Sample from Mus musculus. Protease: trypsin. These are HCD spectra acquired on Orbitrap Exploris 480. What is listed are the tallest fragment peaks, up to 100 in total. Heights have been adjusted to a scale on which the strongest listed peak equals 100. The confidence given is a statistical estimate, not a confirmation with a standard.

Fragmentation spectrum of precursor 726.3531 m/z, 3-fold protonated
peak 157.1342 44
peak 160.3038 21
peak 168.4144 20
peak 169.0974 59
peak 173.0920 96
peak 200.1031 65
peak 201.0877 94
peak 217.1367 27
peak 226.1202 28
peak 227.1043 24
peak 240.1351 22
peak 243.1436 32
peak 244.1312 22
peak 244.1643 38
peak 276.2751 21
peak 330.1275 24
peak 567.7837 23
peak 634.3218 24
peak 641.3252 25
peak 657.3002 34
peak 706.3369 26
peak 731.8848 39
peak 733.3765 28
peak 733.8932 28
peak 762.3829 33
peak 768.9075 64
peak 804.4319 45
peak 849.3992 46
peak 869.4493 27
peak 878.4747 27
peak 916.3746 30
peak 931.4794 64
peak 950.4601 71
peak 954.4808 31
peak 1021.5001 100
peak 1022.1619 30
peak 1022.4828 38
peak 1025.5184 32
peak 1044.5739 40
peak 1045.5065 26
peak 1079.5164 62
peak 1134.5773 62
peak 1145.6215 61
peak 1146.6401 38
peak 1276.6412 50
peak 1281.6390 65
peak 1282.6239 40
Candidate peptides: {"AEENGSEALMTLDDQANKLK": "90%"}
Formula: C89H149N25O36S
Calculated monoisotopic mass: 2176.0318 Da
Bonds covered: 6 of 19
Protein: Disabled homolog 2 (Dab2, P98078)
Location: 188-207
Taxon: Mus musculus
Observed mass: 2176.037 Da
Assigned peaks: 173.0920 -> a2, 201.0877 -> b2, 931.4794 -> y8, 1145.6215 -> y10, 1276.6412 -> y11, 1044.5739 -> y9, 330.1275 -> b3